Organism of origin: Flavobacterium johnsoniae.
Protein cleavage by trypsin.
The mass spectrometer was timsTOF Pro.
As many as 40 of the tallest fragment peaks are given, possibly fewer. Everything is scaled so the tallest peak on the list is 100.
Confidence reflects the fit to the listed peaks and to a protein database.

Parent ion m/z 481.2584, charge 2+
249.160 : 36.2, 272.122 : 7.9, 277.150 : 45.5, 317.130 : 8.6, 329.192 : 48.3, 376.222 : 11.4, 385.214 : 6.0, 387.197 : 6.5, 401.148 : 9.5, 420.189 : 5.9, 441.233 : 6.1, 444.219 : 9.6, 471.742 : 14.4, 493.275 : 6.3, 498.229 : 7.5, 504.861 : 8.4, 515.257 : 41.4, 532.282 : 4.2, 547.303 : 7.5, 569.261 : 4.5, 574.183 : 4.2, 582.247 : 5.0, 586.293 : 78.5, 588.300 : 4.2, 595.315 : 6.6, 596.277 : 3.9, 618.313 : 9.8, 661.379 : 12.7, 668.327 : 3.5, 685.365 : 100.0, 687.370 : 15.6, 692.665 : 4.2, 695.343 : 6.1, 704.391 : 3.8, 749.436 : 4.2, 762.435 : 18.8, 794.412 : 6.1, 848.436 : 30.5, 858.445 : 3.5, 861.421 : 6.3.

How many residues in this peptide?
9 residues long.

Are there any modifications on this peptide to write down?
No, none to report.

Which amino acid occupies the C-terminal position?
The residue is arginine (R).

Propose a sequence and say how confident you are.
LYVAADGPR
Chance of being right: 99%
Lower-ranked matches: -

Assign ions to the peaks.
685.365  y7
586.293  y6
329.192  y3
277.150  b2
515.257  y5
249.160  a2
376.222  b3
444.219  y4
498.229  y5-NH3
569.261  y6-NH3

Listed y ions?
y3, y4, y5, y6 and y7.

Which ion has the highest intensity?
The signal at m/z 685.365 corresponds to y7, namely the last 7 residues (VAADGPR), charge 1+.

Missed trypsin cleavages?
Missed sites: 0.